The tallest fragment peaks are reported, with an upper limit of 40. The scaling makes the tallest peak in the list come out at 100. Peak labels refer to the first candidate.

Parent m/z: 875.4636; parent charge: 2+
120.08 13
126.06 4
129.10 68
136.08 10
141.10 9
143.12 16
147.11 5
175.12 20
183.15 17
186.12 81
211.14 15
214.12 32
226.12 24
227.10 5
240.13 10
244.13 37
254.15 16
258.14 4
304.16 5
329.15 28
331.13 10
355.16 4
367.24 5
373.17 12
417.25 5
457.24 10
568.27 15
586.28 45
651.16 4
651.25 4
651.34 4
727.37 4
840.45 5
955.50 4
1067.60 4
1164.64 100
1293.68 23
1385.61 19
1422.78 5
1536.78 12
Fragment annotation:
- y1, 175.12
- y2, 304.16
- y3, 417.25
- y5, 727.37
- y6, 840.45
- y8, 1067.60
- y9, 1164.64
- y10, 1293.68
- y12, 1536.78
- b2, 214.12
- b3, 329.15
- b4, 457.24
- b5, 586.28
- b5-H2O, 568.27
- a2, 186.12
- int. PL-CO, 183.15
- int. PL, 211.14
- int. EP, 227.10
- int. KE-H2O, 240.13
- int. DK, 244.13
- int. KE, 258.14
- int. DKE-H2O, 355.16
- int. DKE, 373.17
- Imm-F, 120.08
- Imm-Y, 136.08
Candidate: [+57.0215]-GVDKEPLNLFYIER [moderate]

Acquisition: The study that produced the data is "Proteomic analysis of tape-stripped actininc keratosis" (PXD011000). The sample was sourced from Homo sapiens. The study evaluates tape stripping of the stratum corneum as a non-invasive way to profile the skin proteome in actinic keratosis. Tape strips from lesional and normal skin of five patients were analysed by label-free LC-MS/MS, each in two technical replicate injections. Sample details: material: skin stratum corneum (tape strip); clinical group: actinic keratosis lesion. Proteolytic enzyme: trypsin. The spectra come from Q Exactive, and fragmentation was by HCD.